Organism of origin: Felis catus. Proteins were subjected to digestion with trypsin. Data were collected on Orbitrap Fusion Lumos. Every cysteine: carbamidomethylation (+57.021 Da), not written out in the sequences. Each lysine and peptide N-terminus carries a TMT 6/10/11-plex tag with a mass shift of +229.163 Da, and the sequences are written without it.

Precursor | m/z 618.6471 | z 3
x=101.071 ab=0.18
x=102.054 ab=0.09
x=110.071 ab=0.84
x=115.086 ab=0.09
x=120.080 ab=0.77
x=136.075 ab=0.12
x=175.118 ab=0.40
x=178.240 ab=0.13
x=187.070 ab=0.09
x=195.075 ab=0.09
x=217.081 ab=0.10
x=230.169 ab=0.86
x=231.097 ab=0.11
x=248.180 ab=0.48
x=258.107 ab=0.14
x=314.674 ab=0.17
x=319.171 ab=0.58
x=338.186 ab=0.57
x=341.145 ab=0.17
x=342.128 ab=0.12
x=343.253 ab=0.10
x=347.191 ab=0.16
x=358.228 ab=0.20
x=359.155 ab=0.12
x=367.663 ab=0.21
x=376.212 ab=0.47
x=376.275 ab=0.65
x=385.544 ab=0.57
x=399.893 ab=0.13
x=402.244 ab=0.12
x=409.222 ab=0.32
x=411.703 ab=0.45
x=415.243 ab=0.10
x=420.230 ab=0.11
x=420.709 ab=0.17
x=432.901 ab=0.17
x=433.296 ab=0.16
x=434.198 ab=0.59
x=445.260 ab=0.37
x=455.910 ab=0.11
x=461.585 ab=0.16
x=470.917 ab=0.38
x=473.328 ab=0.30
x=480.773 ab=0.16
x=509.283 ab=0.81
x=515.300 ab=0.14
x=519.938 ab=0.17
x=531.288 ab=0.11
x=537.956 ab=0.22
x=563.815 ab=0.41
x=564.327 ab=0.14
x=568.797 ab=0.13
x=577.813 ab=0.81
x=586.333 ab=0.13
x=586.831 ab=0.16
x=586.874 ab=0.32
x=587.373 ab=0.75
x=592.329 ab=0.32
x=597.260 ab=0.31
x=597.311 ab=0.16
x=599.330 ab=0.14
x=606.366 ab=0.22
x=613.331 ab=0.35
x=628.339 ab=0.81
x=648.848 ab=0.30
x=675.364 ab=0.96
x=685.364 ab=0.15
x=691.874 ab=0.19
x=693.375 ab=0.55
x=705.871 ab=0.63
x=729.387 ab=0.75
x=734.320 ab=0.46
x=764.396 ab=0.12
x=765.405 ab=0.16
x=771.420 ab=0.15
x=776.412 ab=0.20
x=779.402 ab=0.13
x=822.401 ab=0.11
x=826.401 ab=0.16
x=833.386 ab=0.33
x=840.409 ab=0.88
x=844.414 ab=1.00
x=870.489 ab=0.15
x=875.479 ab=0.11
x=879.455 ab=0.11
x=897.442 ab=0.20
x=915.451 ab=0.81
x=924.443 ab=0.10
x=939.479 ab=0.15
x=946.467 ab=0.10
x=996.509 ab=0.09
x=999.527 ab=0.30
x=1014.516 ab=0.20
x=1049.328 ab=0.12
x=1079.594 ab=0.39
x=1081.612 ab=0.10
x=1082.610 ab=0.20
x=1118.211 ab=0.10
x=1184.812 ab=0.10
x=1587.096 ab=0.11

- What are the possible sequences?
  #1 QSFTM(+15.99)VADTPENLR (confidence 99%)

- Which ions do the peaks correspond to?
  101.07 = immonium Q; 102.05 = immonium E; 120.08 = immonium F; 175.12 = y1; 230.17 = intact tag; 314.67 = y5^2+; 341.15 = internal PEN; 358.23 = b1; 402.24 = y3; 445.26 = b2; 531.29 = y4; 592.33 = b3; 597.31 = precursor-CH4SO^3+; 628.34 = y5; 675.36 = b4-H2O; 693.38 = b4; 729.39 = y6; 776.41 = b5-CH4SO; 822.40 = b5-H2O; 826.40 = y7-H2O; 840.41 = b5; 844.41 = y7; 875.48 = b6-CH4SO; 897.44 = y8-H2O; 915.45 = y8; 939.48 = b6; 996.51 = y9-H2O; 1014.52 = y9

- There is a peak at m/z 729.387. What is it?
  The ion y6 accounts for m/z 729.387: the last 6 residues (TPENLR), charge 1+.

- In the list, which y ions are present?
  y1, y3, y4, y5, y6, y7, y8 and y9.

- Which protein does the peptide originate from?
  LIM and SH3 domain protein 1 (LASP1, A0ABI8AEU2), residues 60 to 73.

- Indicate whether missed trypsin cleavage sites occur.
  No.